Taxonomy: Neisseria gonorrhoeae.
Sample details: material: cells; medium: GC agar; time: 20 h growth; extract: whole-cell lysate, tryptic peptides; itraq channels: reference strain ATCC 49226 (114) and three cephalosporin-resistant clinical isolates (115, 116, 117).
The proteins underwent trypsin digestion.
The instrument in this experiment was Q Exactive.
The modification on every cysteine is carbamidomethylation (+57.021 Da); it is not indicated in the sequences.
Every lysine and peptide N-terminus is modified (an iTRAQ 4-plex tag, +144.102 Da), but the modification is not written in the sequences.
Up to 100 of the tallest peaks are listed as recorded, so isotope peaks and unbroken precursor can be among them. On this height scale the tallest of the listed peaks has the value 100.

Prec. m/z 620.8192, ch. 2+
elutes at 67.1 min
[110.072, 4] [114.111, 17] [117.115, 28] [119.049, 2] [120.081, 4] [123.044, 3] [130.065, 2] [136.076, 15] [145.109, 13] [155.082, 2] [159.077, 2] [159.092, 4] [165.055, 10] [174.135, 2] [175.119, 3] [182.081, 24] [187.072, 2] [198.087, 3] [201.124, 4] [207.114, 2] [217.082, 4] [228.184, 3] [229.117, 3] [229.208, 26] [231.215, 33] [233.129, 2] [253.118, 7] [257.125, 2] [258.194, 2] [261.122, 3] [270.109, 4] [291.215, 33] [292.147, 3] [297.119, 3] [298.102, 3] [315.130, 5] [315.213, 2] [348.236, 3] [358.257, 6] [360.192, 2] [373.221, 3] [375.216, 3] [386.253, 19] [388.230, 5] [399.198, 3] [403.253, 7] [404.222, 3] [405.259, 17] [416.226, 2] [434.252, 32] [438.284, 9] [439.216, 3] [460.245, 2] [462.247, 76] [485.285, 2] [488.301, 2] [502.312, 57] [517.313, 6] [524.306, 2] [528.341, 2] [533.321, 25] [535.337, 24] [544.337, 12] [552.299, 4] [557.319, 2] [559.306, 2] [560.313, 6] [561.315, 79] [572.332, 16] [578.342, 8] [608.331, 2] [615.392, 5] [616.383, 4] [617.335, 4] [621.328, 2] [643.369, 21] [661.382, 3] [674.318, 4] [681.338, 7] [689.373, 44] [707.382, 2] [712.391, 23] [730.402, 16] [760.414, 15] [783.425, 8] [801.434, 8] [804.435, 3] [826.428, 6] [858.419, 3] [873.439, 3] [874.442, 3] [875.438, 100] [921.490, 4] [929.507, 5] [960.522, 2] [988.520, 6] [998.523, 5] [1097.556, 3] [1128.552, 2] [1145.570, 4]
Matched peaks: 114.111 is tag reporter | 117.115 is tag reporter | 136.076 is immonium Y | 145.109 is whole tag | 174.135 is a1 | 182.081 is y1 | 253.118 is y2 | 315.130 is internal QAD | 360.192 is internal PYV | 434.252 is a3 | 462.247 is b3 | 533.321 is a4 | 561.315 is b4 | 661.382 is a5 | 674.318 is internal PYVQAD | 689.373 is b5 | 760.414 is b6 | 858.419 is b7-NH3 | 875.438 is b7 | 960.522 is a8 | 988.520 is b8
Potential peptides: {"GPYVQADLAY": "99%"}
Mods: only the fixed ones
Molecular formula: C55[13C]3H85N12[15N]O17
Calculated mass: 1239.6257 Da
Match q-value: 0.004
Cleavage: one end was not made by the enzyme